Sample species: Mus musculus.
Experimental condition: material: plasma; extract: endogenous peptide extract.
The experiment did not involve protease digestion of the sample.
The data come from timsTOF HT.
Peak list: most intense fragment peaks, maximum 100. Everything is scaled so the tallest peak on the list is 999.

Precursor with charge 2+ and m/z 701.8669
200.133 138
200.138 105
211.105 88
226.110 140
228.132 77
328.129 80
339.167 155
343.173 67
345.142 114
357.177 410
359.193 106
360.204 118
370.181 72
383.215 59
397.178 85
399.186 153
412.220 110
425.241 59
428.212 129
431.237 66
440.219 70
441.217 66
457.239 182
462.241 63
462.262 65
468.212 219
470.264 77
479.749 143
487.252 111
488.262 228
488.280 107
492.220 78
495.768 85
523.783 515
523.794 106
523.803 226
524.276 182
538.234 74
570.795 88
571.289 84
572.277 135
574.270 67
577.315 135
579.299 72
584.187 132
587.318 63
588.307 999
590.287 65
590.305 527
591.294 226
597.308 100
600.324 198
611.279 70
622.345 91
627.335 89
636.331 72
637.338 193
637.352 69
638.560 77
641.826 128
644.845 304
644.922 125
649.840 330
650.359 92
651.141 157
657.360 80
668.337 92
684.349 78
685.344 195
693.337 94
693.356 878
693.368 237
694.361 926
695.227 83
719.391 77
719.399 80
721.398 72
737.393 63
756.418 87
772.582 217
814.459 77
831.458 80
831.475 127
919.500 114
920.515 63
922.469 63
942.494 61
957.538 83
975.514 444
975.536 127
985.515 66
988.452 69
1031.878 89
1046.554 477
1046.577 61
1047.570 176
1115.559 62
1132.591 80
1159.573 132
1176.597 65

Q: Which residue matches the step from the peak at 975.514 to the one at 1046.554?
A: A difference of 71.040 is observed; it matches alanine (A), residue mass 71.037.

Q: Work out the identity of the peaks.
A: 200.138 (a2); 211.105 (b2-NH3); 228.132 (b2); 339.167 (b3-H2O); 343.173 (y3-NH3); 345.142 (int EAGS); 357.177 (b3); 359.193 (int KET); 360.204 (y3); 428.212 (b4); 468.212 (b5-NH3); 479.749 (y9-NH3^2); 488.262 (y9^2); 523.783 (y10^2); 572.277 (b6); 579.299 (y11-H2O^2); 588.307 (y11^2); 590.287 (y5); 600.324 (b11^2); 627.335 (b12-NH3^2); 636.331 (y12-NH3^2); 644.845 (y12^2); 657.360 (a7); 668.337 (b7-NH3); 685.344 (b7); 693.356 (precursor-NH3^2); 831.475 (y7); 942.494 (b9); 975.514 (y9); 1046.554 (y10)

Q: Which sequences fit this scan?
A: NLEAGSLKETRAN
Estimated confidence: very high

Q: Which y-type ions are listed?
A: y3, y5, y7, y9, y10, y11 and y12.

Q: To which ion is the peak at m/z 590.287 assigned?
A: m/z 590.287 is y5: the last 5 residues (ETRAN), charge 1+.